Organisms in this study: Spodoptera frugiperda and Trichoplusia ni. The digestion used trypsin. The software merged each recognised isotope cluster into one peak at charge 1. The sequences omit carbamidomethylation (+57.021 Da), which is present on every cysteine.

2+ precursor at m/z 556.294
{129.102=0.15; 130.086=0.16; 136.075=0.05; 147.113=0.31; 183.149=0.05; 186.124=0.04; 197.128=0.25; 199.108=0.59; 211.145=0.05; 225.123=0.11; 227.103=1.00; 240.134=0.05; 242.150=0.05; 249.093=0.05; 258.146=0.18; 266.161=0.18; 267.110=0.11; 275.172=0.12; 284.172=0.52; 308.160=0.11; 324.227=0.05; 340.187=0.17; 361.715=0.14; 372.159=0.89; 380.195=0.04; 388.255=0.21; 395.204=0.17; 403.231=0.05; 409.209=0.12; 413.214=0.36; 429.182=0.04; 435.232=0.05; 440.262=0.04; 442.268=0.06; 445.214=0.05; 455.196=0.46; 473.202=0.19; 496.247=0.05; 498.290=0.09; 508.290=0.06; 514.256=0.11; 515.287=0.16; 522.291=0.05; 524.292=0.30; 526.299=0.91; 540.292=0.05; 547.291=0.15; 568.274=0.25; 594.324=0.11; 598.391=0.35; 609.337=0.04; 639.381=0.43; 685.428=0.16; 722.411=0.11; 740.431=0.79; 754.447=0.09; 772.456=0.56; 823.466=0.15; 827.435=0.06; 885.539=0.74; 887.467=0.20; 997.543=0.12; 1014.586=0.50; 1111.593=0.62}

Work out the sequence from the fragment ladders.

Precursor m/z 556.294 at 2+ works out to 1110.573 Da neutral mass.

y ions read from the C-terminal end; the starting point is water plus a proton (19.018):
y1 147.113: +128.095 = K
y2 284.172: +137.059 = H
y3 413.214: +129.042 = E
y4 526.299: +113.085 = L/I
y5 639.381: +113.082 = L/I
y6 740.431: +101.050 = T
y7 887.467: +147.036 = M(+15.99)
How far from the last y ion to MH+? 224.11 = residues left unassigned

The b-ion series, read from the N-terminus, with a start of 1.007 (one proton):
b 225.123: +224.116 = residues left unassigned
b 372.159: +147.036 = M(+15.99)
b 473.202: +101.043 = T

These singly charged ions give only part of the sequence: <224.116>M(+15.99)TLLEHK. Each L may be isoleucine.

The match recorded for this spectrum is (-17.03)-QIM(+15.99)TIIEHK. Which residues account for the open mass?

(-17.03)-QI accounts for the 224.116 gap (calc. 224.116).
The peptide's calculated mass is 1110.574 Da.

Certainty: 99%
Assigned peaks:
526.299,y4
372.159,b3
740.431,y6
284.172,y2
455.196,b4-H2O
639.381,y5
413.214,y3
147.113,y1
524.292,precursor-CH4SO^2
197.128,a2
887.467,y7
473.202,b4
266.161,y2-H2O
395.204,y3-H2O
130.086,y1-NH3
823.466,y7-CH4SO
129.102,y1-H2O
547.291,precursor-H2O^2
361.715,y6-H2O^2
409.209,b4-CH4SO
225.123,b2
308.160,b3-CH4SO
267.110,int(EH)
508.290,y4-H2O
435.232,y7-H2O^2
522.291,b5-CH4SO
445.214,a4
380.195,int(IEH)